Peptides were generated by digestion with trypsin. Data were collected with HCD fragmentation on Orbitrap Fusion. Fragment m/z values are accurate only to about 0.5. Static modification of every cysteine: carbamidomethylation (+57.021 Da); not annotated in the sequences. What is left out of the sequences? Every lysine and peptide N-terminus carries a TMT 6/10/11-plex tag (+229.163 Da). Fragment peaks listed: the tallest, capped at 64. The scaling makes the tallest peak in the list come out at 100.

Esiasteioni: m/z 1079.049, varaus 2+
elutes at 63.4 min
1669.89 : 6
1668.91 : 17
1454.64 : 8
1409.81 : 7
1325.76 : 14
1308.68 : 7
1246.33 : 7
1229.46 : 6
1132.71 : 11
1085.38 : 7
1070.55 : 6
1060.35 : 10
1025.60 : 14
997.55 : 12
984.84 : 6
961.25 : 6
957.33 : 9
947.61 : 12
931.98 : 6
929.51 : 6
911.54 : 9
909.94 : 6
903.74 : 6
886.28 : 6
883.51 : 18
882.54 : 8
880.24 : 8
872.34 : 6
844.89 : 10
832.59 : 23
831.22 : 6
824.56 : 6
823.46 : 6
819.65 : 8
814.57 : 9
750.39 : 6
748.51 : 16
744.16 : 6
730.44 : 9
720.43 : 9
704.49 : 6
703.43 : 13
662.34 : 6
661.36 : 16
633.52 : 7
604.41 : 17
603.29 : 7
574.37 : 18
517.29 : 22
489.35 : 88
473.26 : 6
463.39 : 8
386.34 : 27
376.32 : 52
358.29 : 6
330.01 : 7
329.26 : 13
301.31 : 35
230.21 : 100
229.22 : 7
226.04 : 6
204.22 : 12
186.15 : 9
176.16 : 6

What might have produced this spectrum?
VGMGSSYNGQDEVDIK
Chance of being right: 99%

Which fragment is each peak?
489.35 a3 or y2
376.32 y1
301.31 a1
386.34 b2
832.59 y5
517.29 b3
574.37 b4
883.51 a7
604.41 y3
1668.91 b14
748.51 b6
661.36 b5
1325.76 b11
1025.60 b8
329.26 b1
703.43 y4
997.55 a8
947.61 y6
1132.71 y8
720.43 a6
730.44 b6-H2O
911.54 b7
814.57 y5-H2O
1454.64 b12
1409.81 y10
1308.68 b11-NH3
633.52 a5
704.49 y4 isotope
1669.89 b14 isotope
929.51 y6-H2O
662.34 b5 isotope

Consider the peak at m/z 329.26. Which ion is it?
The annotation at m/z 329.26 is b1, which stands for the first residue (V), charge 1+.

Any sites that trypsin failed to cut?
None.

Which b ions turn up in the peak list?
b1, b2, b3, b4, b5, b6, b7, b8, b11, b12 and b14.